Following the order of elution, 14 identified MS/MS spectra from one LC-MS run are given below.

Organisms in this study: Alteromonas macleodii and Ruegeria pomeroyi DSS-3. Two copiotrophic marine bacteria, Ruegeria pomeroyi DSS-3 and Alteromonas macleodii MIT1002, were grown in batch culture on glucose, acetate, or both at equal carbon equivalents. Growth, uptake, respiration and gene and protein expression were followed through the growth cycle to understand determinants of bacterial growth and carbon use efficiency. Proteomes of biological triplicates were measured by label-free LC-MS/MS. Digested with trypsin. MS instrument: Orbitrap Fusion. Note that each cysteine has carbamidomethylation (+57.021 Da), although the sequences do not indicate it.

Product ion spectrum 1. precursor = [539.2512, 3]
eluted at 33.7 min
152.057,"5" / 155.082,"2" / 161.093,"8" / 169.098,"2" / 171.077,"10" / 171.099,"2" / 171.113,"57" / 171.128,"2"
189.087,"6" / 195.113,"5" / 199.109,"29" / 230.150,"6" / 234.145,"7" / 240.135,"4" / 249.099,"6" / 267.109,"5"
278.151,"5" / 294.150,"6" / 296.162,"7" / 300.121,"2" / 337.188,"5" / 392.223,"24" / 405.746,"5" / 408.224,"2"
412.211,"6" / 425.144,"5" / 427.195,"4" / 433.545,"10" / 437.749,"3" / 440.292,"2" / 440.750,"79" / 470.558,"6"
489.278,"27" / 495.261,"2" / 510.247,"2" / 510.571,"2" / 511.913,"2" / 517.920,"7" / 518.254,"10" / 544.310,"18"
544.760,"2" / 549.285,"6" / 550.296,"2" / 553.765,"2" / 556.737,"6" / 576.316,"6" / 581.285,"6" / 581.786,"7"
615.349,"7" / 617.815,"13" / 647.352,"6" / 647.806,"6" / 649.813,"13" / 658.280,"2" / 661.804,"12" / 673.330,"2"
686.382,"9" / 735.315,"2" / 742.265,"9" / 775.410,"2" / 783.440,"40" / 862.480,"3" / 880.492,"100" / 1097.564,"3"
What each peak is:
294.150  y2 +M(+15.99)K
775.410  y6
437.749  y7²⁺ +V
495.261  y8²⁺ +D
581.285  y10²⁺ +GD
649.813  y11²⁺ +H
433.545  y11³⁺
189.087  b2 +ST
742.265  b7
556.737  b10²⁺ +VDR
661.804  b12²⁺ +PI
735.315  b13²⁺ +M(+15.99)
230.150  y2-CH4SO
405.746  y7-CH4SO²⁺
1097.564  y10-CH4SO
549.285  y10-CH4SO²⁺
617.815  y11-CH4SO²⁺
171.077  b2-H2O
300.121  b3-H2O
161.093  a2
517.920  precursor-CH4SO³⁺
518.254  precursor-CH4SO³⁺+i
581.786  y10²⁺+i
Interpretation: STEHGDDVDRPIM(+15.99)K - good
Molecular formula: C65H106N20O26S | Error: +0.6 ppm | Bonds covered: 9 of 13 | Residues whose order the peaks leave open: S1-T2, G5-D6, D9-R10, P11-I12
Probably co-isolated: TPPPAAPAAASK, 2+, precursor 539.80. Ions: b2 199.109, y2 234.145, b3 296.162, y6 544.310, y7 615.349, y8 686.382, y9 783.440, y10 880.492

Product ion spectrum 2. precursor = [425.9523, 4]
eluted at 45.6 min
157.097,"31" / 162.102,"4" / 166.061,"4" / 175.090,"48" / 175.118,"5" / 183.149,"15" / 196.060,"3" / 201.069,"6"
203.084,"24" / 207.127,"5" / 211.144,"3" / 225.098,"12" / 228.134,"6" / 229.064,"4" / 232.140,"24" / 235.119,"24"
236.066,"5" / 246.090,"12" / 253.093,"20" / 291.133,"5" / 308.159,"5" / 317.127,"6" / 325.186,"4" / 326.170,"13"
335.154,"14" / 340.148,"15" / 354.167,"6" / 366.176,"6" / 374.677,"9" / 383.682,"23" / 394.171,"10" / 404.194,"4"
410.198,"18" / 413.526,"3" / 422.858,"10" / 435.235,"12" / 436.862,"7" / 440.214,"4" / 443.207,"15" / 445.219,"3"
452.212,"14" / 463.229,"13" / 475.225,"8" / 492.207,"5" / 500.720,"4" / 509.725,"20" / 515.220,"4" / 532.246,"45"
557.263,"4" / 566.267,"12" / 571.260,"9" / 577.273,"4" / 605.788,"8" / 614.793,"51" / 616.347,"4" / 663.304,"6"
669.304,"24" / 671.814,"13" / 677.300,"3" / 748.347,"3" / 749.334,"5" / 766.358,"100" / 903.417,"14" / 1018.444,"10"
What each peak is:
175.118  y1 +R
232.140  y2 +G
475.225  y5 +GGE
532.246  y6 +G
669.304  y7 +H
335.154  y7²⁺
766.358  y8 +P
383.682  y8²⁺
903.417  y9 +H
452.212  y9²⁺
1018.444  y10 +D
509.725  y10²⁺
566.267  y11²⁺ +I
614.793  y12²⁺ +P
410.198  y12³⁺
671.814  y13²⁺ +N
157.097  b2 +GV
228.134  b3 +A
515.220  y6-NH3
748.347  y8-H2O
749.334  y8-NH3
374.677  y8-H2O²⁺
443.207  y9-H2O²⁺
500.720  y10-H2O²⁺
557.263  y11-H2O²⁺
605.788  y12-H2O²⁺
663.304  y13-NH3²⁺
175.090  internal AM-CO
183.149  internal PI-CO
203.084  internal AM
211.144  internal PI
225.098  internal DH-CO
235.119  internal HP
246.090  internal MN
253.093  internal DH
317.127  internal AMN
325.186  internal NPI
326.170  internal PID
366.176  internal IDH
440.214  internal NPID
463.229  internal PIDH
Interpretation: GVAMNPIDHPHGGGEGR - firm
Molecular formula: C70H109N25O23S | Error: -2.8 ppm | Bonds covered: 13 of 16 | Residues whose order the peaks leave open: G1-V2, G13-E15

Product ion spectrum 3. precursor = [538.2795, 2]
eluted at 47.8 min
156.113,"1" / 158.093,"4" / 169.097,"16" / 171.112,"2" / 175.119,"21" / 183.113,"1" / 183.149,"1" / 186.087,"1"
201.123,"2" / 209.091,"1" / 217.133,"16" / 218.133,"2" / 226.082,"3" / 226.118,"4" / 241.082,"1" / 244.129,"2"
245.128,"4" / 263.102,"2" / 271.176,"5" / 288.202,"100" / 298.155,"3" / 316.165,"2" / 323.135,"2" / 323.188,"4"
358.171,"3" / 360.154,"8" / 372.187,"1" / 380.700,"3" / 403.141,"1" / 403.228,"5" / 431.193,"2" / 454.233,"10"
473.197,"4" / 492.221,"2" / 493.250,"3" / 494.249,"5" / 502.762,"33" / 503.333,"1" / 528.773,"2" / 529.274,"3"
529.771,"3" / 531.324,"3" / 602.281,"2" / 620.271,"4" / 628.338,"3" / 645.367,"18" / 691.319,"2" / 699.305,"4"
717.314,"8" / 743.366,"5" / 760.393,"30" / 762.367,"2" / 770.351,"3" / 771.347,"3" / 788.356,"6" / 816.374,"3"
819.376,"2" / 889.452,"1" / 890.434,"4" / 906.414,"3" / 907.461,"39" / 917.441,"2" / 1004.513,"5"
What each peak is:
175.119  y1 +R
288.202  y2 +L
403.228  y3 +D
531.324  y4 +K
645.367  y5 +N
323.188  y5²⁺
760.393  y6 +D
380.700  y6²⁺
907.461  y7 +F
454.233  y7²⁺
1004.513  y8 +P
502.762  y8²⁺
169.097  b2 +AP
316.165  b3 +F
431.193  b4 +D
788.356  b7 +NKD
158.093  y1-NH3
271.176  y2-NH3
628.338  y5-NH3
743.366  y6-NH3
372.187  y6-NH3²⁺
889.452  y7-H2O
890.434  y7-NH3
494.249  y8-NH3²⁺
298.155  b3-H2O
770.351  b7-H2O
529.274  precursor-H2O²⁺
529.771  precursor-NH3²⁺
217.133  internal PF-CO
244.129  internal KD
245.128  internal PF
263.102  internal FD
358.171  internal DNK
360.154  internal PFD
473.197  internal DNKD
717.314  internal PFDNKD
Interpretation: APFDNKDLR - firm
Molecular formula: C47H74N14O15 | Error: -1.3 ppm | Bonds covered: 8 of 8 | Residues whose order the peaks leave open: none
Probably co-isolated: GLSGAAQGMER, 2+, precursor 538.76. Ions: b2 171.112, y4 492.221, y6 691.319, y8 819.376, y9 906.414

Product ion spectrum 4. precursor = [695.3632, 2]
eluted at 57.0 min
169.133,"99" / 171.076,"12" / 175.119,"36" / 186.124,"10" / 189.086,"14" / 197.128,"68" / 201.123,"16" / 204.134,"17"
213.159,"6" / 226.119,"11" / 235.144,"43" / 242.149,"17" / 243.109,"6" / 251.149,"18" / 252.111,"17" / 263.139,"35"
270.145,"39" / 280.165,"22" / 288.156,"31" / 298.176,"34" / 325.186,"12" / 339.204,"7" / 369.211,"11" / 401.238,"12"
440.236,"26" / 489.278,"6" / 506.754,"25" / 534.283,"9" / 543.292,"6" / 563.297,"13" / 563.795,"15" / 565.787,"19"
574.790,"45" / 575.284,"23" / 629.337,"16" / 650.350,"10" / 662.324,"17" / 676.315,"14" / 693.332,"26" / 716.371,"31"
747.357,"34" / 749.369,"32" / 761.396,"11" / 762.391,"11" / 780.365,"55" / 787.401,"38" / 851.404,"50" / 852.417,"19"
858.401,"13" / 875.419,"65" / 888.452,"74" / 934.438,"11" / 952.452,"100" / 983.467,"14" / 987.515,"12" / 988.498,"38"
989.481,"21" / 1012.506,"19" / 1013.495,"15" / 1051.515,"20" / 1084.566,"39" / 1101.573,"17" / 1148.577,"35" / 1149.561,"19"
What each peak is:
175.119  y1 +R
489.278  y4 +TVN
693.332  y6 +GM(+15.99)
780.365  y7 +S
851.404  y8 +A
952.452  y9 +T
1051.515  y10 +V
1148.577  y11 +P
574.790  y11²⁺
242.149  b3 +AGL
339.204  b4 +P
1101.573  b12
629.337  y6-CH4SO
676.315  y6-NH3
716.371  y7-CH4SO
787.401  y8-CH4SO
888.452  y9-CH4SO
934.438  y9-H2O
987.515  y10-CH4SO
565.787  y11-H2O²⁺
280.165  internal PVT-H2O
298.176  internal PVT
369.211  internal PVTA
Interpretation: AGLPVTASGM(+15.99)TVNR - firm
Molecular formula: C57H100N18O20S | Error: +2.6 ppm | Bonds covered: 9 of 13 | Residues whose order the peaks leave open: A1-L3, G9-M10, T11-V12

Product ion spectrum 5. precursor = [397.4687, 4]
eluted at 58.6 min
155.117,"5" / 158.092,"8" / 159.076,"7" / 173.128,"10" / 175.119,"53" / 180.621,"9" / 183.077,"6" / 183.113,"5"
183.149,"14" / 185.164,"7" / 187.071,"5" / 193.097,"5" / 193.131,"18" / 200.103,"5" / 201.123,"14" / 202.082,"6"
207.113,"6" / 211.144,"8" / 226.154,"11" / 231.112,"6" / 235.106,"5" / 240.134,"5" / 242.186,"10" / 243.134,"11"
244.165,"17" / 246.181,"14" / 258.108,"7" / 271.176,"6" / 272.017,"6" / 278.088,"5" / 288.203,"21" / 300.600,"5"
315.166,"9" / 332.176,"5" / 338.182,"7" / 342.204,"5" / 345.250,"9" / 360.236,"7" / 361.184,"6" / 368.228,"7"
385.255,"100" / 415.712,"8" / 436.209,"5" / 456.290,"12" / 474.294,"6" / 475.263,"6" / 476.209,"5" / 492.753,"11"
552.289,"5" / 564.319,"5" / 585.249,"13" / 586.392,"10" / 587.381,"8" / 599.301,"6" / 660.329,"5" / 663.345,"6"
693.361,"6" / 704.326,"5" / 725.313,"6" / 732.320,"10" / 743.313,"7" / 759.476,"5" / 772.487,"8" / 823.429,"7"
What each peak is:
175.119  y1 +R
288.203  y2 +L
385.255  y3 +P
193.131  y3²⁺
456.290  y4 +A
242.186  b2 +IK
492.753  b9²⁺
158.092  y1-NH3
271.176  y2-NH3
368.228  y3-NH3
585.249  internal PKDED
732.320  internal PKDEDF
Interpretation: IKGTPKDEDFAPLR - good
Molecular formula: C71H115N19O22 | Error: -0.4 ppm | Bonds covered: 6 of 13 | Residues whose order the peaks leave open: I1-K2, G3-D9

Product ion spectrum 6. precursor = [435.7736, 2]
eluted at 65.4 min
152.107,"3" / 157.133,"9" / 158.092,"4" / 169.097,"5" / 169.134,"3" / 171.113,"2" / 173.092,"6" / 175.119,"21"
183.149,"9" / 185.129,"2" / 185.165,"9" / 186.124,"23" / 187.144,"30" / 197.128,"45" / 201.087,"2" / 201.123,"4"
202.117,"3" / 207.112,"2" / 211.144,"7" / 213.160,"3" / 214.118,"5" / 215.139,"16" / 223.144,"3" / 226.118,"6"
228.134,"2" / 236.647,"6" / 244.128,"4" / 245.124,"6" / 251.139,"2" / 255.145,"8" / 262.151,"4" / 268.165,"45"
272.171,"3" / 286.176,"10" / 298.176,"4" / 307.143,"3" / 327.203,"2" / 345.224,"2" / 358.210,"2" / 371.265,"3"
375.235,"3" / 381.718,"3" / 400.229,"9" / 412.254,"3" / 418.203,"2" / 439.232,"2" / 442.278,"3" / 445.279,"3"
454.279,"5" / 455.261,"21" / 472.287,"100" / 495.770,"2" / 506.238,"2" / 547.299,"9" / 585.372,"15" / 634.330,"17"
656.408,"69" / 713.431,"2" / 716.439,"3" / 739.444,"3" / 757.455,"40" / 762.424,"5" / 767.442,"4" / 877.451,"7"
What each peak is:
175.119  y1 +R
262.151  y2 +S
375.235  y3 +L
472.287  y4 +P
236.647  y4²⁺
585.372  y5 +I
656.408  y6 +A
757.455  y7 +T
215.139  b2 +IT
286.176  b3 +A
158.092  y1-NH3
245.124  y2-NH3
358.210  y3-NH3
454.279  y4-H2O
455.261  y4-NH3
228.134  y4-NH3²⁺
739.444  y7-H2O
197.128  b2-H2O
268.165  b3-H2O
187.144  a2
157.133  internal AI-CO
173.092  internal TA
183.149  internal IP-CO
185.129  internal AI
201.123  internal LS
211.144  internal IP
298.176  internal PLS
Interpretation: ITAIPLSR - firm
Molecular formula: C39H71N11O11 | Error: -0.9 ppm | Bonds covered: 7 of 7 | Residues whose order the peaks leave open: none
Probably co-isolated: NVVLDKSFGAPR, 3+, precursor 434.91. Ions: b2 214.118, y2 272.171, y4 400.229, y5 547.299, y6 634.330, y7 762.424, y8 877.451

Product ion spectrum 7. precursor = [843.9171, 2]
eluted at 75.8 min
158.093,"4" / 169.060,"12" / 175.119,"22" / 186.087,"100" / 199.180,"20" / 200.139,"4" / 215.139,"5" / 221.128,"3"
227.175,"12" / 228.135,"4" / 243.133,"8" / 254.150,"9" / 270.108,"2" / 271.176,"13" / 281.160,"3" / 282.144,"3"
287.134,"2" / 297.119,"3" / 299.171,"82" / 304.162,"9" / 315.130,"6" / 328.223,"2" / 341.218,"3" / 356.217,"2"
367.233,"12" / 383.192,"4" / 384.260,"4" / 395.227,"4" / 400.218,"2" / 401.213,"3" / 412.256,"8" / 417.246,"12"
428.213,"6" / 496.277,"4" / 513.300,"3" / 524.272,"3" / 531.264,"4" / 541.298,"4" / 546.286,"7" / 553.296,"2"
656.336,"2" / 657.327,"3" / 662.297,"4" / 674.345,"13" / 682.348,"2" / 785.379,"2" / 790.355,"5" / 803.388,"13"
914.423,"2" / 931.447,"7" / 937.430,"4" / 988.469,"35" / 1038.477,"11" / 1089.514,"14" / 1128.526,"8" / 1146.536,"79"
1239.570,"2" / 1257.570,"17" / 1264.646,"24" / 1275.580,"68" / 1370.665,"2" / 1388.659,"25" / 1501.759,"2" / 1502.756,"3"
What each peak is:
175.119  y1 +R
304.162  y2 +E
417.246  y3 +L
546.286  y4 +E
674.345  y5 +Q
803.388  y6 +E
931.447  y7 +Q
988.469  y8 +G
1089.514  y9 +T
1146.536  y10 +G
1275.580  y11 +E
1388.659  y12 +L
1501.759  y13 +L
186.087  b2 +AN
299.171  b3 +L
412.256  b4 +L
541.298  b5 +E
287.134  y2-NH3
400.218  y3-NH3
656.336  y5-H2O
785.379  y6-H2O
914.423  y7-NH3
1128.526  y10-H2O
1257.570  y11-H2O
1370.665  y12-H2O
169.060  b2-NH3
281.160  b3-H2O
282.144  b3-NH3
395.227  b4-NH3
524.272  b5-NH3
158.093  a2
271.176  a3
384.260  a4
513.300  a5
199.180  internal LL-CO
200.139  internal NL-CO
215.139  internal LE-CO
227.175  internal LL
228.135  internal NL
243.133  internal LE
297.119  internal GQE-H2O
315.130  internal GQE
341.218  internal NLL
356.217  internal LLE
1502.756  y13+i
Interpretation: ANLLEGTGQEQELER - firm
Molecular formula: C69H115N21O28 | Error: -1.4 ppm | Bonds covered: 13 of 14 | Residues whose order the peaks leave open: A1-N2

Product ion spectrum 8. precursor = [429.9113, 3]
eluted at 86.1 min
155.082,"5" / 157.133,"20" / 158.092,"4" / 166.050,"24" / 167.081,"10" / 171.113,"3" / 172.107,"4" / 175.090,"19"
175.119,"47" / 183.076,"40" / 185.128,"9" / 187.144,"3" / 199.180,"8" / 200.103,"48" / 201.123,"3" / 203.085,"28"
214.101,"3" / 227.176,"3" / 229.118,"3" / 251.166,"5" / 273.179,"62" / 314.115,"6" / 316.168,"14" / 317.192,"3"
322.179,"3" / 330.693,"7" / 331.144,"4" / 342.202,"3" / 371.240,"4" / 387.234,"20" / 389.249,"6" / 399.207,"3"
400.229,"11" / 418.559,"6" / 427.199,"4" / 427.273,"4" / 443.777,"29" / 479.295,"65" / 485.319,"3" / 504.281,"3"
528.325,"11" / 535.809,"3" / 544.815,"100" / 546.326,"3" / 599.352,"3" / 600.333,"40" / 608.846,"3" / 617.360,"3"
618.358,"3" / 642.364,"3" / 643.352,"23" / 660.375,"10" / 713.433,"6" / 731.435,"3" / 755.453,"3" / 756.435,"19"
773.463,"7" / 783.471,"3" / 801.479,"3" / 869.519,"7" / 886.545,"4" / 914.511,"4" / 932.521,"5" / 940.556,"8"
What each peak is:
175.119  y1 +R
273.179  y4²⁺ +TLR
660.375  y5 +D
330.693  y5²⁺
773.463  y6 +L
387.234  y6²⁺
886.545  y7 +L
443.777  y7²⁺
479.295  y8²⁺ +A
544.815  y9²⁺ +M
608.846  y10²⁺ +Q
200.103  b2 +AQ
331.144  b3 +M
158.092  y1-NH3
427.273  y3-NH3
528.325  y4-NH3
642.364  y5-H2O
643.352  y5-NH3
322.179  y5-NH3²⁺
755.453  y6-H2O
756.435  y6-NH3
869.519  y7-NH3
940.556  y8-NH3
535.809  y9-H2O²⁺
600.333  y10-NH3²⁺
183.076  b2-NH3
314.115  b3-NH3
172.107  a2
157.133  internal AL-CO
175.090  internal MA-CO
185.128  internal AL
199.180  internal LL-CO
201.123  internal LD-CO
203.085  internal MA
227.176  internal LL
229.118  internal LD
316.168  internal MAL
342.202  internal LLD
371.240  internal TLR
Interpretation: AQMALLDTLRR - firm
Molecular formula: C54H98N18O16S | Error: -0.6 ppm | Bonds covered: 8 of 10 | Residues whose order the peaks leave open: T8-R10

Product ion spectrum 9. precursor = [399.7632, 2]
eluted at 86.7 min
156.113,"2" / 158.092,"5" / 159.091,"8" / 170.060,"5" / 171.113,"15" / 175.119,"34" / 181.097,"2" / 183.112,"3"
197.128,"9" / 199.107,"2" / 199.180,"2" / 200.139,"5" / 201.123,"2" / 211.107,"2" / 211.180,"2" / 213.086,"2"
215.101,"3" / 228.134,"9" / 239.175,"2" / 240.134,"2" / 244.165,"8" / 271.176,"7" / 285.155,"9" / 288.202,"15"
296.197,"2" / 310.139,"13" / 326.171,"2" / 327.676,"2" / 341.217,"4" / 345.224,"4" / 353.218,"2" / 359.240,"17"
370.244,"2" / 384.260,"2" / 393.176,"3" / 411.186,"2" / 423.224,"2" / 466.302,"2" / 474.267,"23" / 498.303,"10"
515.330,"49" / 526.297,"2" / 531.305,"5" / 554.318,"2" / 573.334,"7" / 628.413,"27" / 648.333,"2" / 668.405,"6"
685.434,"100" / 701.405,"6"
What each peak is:
175.119  y1 +R
288.202  y2 +I
515.330  y4 +NL
628.413  y5 +L
685.434  y6 +G
171.113  b2 +LG
158.092  y1-NH3
271.176  y2-NH3
384.260  y3-NH3
498.303  y4-NH3
668.405  y6-NH3
200.139  internal LN-CO
228.134  internal LN
285.155  internal GLN
341.217  internal LNL
Interpretation: LGLNLIR - firm
Molecular formula: C36H67N11O9 | Error: -0.6 ppm | Bonds covered: 5 of 6 | Residues whose order the peaks leave open: N4-L5

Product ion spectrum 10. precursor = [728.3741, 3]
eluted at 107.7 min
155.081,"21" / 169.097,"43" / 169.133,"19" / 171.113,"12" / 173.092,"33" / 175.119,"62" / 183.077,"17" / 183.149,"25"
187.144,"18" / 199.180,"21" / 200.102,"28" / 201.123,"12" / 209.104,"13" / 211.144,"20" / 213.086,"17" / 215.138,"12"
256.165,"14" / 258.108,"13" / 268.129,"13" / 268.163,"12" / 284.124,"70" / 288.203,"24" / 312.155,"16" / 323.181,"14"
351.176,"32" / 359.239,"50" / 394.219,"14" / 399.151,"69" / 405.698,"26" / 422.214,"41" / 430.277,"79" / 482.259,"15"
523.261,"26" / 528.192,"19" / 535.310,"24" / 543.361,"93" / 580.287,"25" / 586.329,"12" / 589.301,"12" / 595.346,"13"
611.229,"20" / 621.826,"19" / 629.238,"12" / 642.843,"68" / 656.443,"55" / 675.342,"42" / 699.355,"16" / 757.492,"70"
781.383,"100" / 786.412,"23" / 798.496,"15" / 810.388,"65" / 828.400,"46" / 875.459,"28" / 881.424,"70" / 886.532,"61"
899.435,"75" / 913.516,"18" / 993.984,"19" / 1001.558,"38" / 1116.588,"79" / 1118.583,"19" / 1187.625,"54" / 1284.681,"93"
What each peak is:
175.119  y1 +R
288.203  y2 +L
359.239  y3 +A
430.277  y4 +A
543.361  y5 +L
656.443  y6 +L
757.492  y7 +T
886.532  y8 +E
1001.558  y9 +D
1116.588  y10 +D
1187.625  y11 +A
1284.681  y12 +P
642.843  y12²⁺
351.176  b4
422.214  b5 +A
523.261  b6 +T
580.287  b7 +G
828.400  b9 +FT
899.435  b10 +A
810.388  b9-H2O
405.698  b9-H2O²⁺
881.424  b10-H2O
323.181  a4
394.219  a5
155.081  internal AT-H2O
169.097  internal AP
173.092  internal AT
187.144  internal TL-CO
209.104  internal AH
215.138  internal TL
256.165  internal LAA
284.124  internal PAD
399.151  internal PADD
528.192  internal PADDE
629.238  internal PADDET
Interpretation: AAAHATGFTAPADDETLLAALR - firm
Molecular formula: C95H151N27O32 | Error: -0.6 ppm | Bonds covered: 17 of 21 | Residues whose order the peaks leave open: A1-H4, F8-T9

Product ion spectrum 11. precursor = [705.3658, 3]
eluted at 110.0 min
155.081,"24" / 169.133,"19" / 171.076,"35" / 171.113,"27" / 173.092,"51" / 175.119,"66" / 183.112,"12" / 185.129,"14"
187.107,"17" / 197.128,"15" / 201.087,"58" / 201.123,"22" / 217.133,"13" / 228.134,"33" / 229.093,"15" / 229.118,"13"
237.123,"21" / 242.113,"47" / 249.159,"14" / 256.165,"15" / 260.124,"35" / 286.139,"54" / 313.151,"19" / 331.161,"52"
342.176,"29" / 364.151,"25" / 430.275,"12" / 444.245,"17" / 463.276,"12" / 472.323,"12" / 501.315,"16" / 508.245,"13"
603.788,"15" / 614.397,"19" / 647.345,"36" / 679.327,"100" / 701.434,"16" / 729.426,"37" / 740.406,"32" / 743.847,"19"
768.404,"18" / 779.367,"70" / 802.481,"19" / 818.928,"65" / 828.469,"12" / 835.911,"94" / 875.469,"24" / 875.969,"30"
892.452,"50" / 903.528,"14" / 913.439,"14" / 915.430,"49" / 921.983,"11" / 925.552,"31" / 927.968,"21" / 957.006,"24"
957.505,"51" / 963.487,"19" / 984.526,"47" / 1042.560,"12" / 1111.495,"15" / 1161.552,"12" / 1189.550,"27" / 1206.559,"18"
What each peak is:
175.119  y1 +R
430.275  y4 +ALA
501.315  y5 +A
614.397  y6 +L
729.426  y7 +D
925.552  y9 +PV
463.276  y9²⁺
921.983  y17²⁺
957.505  y18²⁺ +A
201.087  b2 +AE
913.439  b9
1189.550  b11 +FE
173.092  a2
1161.552  a11
228.134  internal GLG
256.165  internal LAA
Interpretation: AEAGLGREEFEPVDLAALAR - good
Molecular formula: C92H148N26O31 | Error: -2.3 ppm | Bonds covered: 9 of 19 | Residues whose order the peaks leave open: A1-E2, G4-E9, F10-E11, P12-V13, A17-A19

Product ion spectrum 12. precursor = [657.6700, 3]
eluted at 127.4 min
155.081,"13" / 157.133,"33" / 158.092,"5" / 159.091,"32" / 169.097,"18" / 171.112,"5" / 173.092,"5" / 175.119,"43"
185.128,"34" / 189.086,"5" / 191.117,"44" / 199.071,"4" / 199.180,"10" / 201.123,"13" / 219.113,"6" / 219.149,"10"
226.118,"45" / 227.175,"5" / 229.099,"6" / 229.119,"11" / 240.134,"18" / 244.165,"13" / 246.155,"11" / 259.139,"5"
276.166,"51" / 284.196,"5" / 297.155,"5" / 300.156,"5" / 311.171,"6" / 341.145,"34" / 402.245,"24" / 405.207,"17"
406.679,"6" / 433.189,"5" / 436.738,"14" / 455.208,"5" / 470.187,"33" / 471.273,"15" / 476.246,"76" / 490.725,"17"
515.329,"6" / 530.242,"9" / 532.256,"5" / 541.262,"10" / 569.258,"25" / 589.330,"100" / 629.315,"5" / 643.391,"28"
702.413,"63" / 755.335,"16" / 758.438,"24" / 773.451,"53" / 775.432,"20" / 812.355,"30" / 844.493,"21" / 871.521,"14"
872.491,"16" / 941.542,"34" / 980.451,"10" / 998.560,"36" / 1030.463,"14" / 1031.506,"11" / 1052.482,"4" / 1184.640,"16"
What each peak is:
175.119  y1 +R
276.166  y2 +T
405.207  y3 +E
476.246  y4 +A
589.330  y5 +I
702.413  y6 +I
773.451  y7 +A
844.493  y8 +A
941.542  y9 +P
471.273  y9²⁺
998.560  y10 +G
1184.640  y11 +W
219.113  b2 +AF
1030.463  b9
158.092  y1-NH3
259.139  y2-NH3
191.117  a2
155.081  internal GP
157.133  internal AI-CO
169.097  internal PA
185.128  internal AI
199.180  internal II-CO
201.123  internal EV-CO
226.118  internal PQ
227.175  internal II
229.119  internal EV
240.134  internal PAA
297.155  internal GPAA
341.145  internal PQD
470.187  internal PQDE
569.258  internal PQDEV
755.335  internal PQDEVW
159.091  immonium W
Interpretation: AFPQDEVWGPAAIIAETR - firm
Molecular formula: C90H135N23O27 | Error: -0.8 ppm | Bonds covered: 12 of 17 | Residues whose order the peaks leave open: A1-F2, P3-V7

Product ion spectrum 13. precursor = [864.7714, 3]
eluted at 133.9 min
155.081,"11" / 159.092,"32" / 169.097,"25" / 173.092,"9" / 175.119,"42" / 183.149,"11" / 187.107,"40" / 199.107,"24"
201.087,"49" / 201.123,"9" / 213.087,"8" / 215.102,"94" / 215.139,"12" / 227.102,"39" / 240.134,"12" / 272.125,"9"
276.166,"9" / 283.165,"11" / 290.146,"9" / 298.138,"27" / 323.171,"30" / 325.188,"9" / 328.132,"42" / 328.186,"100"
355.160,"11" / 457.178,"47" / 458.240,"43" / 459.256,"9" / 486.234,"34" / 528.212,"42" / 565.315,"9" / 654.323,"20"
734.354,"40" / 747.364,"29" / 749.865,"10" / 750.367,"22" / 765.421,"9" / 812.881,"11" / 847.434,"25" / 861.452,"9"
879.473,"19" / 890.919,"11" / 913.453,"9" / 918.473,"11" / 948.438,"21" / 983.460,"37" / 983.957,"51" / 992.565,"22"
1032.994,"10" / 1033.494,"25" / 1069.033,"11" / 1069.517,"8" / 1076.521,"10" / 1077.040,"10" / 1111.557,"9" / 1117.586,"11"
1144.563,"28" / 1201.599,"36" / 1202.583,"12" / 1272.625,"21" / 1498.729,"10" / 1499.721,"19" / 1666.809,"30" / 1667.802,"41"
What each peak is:
175.119  y1 +R
290.146  y2 +D
734.354  y6
847.434  y7 +L
918.473  y8 +A
1144.563  y10 +PE
1201.599  y11 +G
1272.625  y12 +A
1498.729  y14 +PE
749.865  y14²⁺
1666.809  y16 +PA
1076.521  y21²⁺
215.102  b2 +DV
328.186  b3 +L
187.107  a2
298.138  internal APE
323.171  internal PGPA
355.160  internal PEAG
486.234  internal PGPAY
1667.802  y16+i
Interpretation: DVLLPGPAYPAPEAGPEALAEMIDR - firm
Molecular formula: C116H182N28O37S | Error: -0.7 ppm | Bonds covered: 13 of 24 | Residues whose order the peaks leave open: D1-V2, P5-Y9, P10-A11, P12-E13, P16-E17, A20-I23

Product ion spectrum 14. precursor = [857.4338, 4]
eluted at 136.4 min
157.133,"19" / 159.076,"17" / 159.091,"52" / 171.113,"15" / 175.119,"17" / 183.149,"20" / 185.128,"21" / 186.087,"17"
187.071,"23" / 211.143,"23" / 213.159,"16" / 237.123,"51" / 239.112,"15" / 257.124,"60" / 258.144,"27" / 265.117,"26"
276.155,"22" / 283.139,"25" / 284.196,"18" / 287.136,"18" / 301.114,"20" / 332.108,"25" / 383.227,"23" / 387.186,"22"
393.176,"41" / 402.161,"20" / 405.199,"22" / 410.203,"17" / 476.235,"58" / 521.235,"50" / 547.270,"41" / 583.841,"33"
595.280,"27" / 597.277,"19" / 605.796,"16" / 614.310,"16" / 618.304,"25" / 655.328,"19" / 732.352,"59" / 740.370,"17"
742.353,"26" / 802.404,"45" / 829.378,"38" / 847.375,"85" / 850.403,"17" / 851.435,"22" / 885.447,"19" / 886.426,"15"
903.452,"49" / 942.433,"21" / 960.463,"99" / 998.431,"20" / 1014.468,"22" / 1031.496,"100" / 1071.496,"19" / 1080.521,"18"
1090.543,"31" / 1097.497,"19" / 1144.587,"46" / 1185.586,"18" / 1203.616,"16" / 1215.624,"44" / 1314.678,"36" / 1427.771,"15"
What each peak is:
276.155  y2 +EK
405.199  y3 +E
476.235  y4 +A
547.270  y5 +A
618.304  y6 +A
732.352  y7 +N
847.375  y8 +D
960.463  y9 +L
1031.496  y10 +A
1144.587  y11 +L
1215.624  y12 +A
1314.678  y13 +V
1427.771  y14 +I
265.117  b2 +TY
393.176  b3 +Q
521.235  b4 +Q
802.404  b7 +PLA
903.452  b8 +T
1185.586  b11 +PAN
258.144  y2-H2O
387.186  y3-H2O
829.378  y8-H2O
1014.468  y10-NH3
885.447  b8-H2O
886.426  b8-NH3
237.123  a2
157.133  internal LA-CO
159.076  internal TG
171.113  internal VA
183.149  internal PL-CO
185.128  internal LA
186.087  internal AN
211.143  internal PL
213.159  internal VI
257.124  internal QQ
283.139  internal PAN
284.196  internal IVA
287.136  internal QTG
301.114  internal GQD
383.227  internal PLAT
402.161  internal TGQD
597.277  internal PANWQ
159.091  immonium W
Interpretation: TYQQPLATPANWQTGQDVIVALALDNAAAEEK - firm
Molecular formula: C151H236N40O51 | Error: -1.2 ppm | Bonds covered: 19 of 31 | Residues whose order the peaks leave open: T1-Y2, P5-A7, P9-N11, W12-V18, E31-K32